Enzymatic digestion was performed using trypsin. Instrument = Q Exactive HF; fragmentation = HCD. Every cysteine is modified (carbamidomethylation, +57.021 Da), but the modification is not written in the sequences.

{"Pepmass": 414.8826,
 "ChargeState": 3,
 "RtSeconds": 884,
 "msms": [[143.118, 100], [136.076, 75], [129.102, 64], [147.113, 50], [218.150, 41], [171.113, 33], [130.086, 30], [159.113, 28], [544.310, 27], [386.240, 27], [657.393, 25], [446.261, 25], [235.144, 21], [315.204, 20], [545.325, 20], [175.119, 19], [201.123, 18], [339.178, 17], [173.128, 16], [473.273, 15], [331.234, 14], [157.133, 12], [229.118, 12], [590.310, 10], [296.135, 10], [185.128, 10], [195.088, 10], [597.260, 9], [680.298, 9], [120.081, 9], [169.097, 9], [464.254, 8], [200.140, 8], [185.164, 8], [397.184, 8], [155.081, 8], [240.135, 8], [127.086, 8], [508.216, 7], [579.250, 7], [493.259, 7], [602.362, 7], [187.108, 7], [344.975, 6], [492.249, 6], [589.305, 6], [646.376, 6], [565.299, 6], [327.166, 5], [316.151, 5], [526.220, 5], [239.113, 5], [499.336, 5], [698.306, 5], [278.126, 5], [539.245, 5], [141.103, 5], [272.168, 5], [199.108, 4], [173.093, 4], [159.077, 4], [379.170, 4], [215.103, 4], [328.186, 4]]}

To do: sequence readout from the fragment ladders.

The precursor, m/z 414.8826 with charge state 3+, has neutral mass 1241.626 Da.

y ladder from the C-terminus, baseline water + proton = 19.018:
y1 147.113: +128.095 = K
y2 218.150: +71.037 = A
y3 331.234: +113.084 = L/I
y4 446.261: +115.027 = D
y5 545.325: +99.064 = V
y6 646.376: +101.051 = T
Delta mass, final y ion to intact peptide (MH+): 596.26 = an unassigned stretch

Stepping through the b ions from the N-terminus, beginning from a proton (1.007):
b2 159.077: +158.070 = a gap, perhaps A + S, or G + T
b3 296.135: +137.058 = H
b4 397.184: +101.049 = T
b5 526.220: +129.036 = E
b6 597.260: +71.040 = A
b7 698.306: +101.046 = T

Together the steps give <158.070>HTEATVDLAK, with each open stretch written as its mass. L is written for L/I.

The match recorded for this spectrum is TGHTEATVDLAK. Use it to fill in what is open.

- TG: calculated 158.069, observed 158.070
Calculated mass 1241.625 Da; observed 1241.626 Da.

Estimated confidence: almost certain, 99%
Explained peaks:
147.113: y1
218.150: y2
331.234: y3
446.261: y4
545.325: y5
646.376: y6
159.077: b2
296.135: b3
397.184: b4
526.220: b5
597.260: b6
698.306: b7
129.102: y1-H2O
130.086: y1-NH3
200.140: y2-H2O
201.123: y2-NH3
278.126: b3-H2O
379.170: b4-H2O
508.216: b5-H2O
579.250: b6-H2O
680.298: b7-H2O
316.151: int TVD
328.186: int VDL